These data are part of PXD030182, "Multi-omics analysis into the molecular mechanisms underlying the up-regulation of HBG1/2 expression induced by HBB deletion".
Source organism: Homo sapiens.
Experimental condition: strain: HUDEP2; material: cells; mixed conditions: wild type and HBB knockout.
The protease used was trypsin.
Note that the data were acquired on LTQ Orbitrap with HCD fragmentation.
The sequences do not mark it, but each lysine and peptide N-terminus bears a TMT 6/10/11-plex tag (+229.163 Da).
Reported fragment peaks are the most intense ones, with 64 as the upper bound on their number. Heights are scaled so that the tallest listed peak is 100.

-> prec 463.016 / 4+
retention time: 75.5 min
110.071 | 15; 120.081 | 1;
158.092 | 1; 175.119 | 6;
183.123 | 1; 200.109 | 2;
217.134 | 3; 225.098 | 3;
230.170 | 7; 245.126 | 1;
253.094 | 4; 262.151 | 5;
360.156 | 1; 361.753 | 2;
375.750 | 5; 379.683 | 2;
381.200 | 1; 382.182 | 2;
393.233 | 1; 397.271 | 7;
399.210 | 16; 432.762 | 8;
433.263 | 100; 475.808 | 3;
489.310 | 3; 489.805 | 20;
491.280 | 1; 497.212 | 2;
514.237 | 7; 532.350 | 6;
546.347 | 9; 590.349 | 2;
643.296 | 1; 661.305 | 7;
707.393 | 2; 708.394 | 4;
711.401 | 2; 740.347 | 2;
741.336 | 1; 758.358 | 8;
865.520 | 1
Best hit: YKDILPFDHSR (confidence 0.99)
Formula: C80[13C]8H135N19[15N]2O22
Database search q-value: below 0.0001
Source protein: Tyrosine-protein phosphatase non-receptor type 12 (PTPN12, Q05209)
Location: 64-74
Identified fragments: imm H = 110.071 | imm F = 120.081 | y1-NH3 = 158.092 | y1 = 175.119 | y3^2 = 200.109 | int(HS) = 225.098 | tag ion = 230.170 | y2-NH3 = 245.126 | int(DH) = 253.094 | y2 = 262.151 | int(PFD) = 360.156 | b2^2 = 375.750 | y6^2 = 379.683 | y3-H2O = 381.200 | y3-NH3 = 382.182 | b1 = 393.233 | y3 = 399.210 | b3^2 = 433.263 | b4^2 = 489.805 | y4-NH3 = 497.212 | y4 = 514.237 | b5^2 = 546.347 | y5-H2O = 643.296 | y5 = 661.305 | y6-H2O = 740.347 | y6-NH3 = 741.336 | y6 = 758.358 | b3 = 865.520